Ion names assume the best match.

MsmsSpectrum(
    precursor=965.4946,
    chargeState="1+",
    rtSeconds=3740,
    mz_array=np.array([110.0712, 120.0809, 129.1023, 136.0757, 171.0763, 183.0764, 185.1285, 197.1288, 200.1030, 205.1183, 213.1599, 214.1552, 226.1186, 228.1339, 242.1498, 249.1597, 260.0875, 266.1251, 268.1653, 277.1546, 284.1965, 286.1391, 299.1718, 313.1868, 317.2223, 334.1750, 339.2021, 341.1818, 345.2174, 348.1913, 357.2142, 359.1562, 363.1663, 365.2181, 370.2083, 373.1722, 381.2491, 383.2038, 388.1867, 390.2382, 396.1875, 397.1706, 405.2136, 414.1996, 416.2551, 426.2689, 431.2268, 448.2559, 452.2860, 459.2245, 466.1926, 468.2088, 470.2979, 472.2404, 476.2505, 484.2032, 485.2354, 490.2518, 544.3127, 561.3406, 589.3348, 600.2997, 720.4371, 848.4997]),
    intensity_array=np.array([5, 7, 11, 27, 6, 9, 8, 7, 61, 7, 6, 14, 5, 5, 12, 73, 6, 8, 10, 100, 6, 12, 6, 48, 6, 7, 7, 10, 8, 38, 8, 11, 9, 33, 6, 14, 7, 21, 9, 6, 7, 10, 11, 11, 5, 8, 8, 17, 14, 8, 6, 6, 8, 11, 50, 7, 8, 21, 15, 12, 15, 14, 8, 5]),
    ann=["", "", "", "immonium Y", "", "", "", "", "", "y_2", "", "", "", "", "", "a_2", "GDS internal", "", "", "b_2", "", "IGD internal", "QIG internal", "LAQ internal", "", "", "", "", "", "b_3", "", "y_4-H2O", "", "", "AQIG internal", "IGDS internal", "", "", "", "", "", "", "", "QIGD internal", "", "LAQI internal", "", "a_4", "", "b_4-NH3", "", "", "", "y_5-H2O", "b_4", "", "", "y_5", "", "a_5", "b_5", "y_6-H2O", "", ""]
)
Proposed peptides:
1) YLAQIGDSV | 99%
Calculated monoisotopic mass: 964.4866 Da | Backbone bonds with an ion: 5 of 8 | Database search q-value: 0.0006 | Protein match: Vascular cell adhesion protein 1 (VCAM1, P19320) | Taxon: Homo sapiens | Neutral mass: 964.487 Da

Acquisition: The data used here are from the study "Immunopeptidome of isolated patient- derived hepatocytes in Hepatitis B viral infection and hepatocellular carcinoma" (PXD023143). Taxonomy: Homo sapiens. Recorded for this sample: extract: HLA-I bound peptides (immunoprecipitation). Protease: none. The measurements used Orbitrap Fusion Lumos as the mass spectrometer and HCD for fragmentation.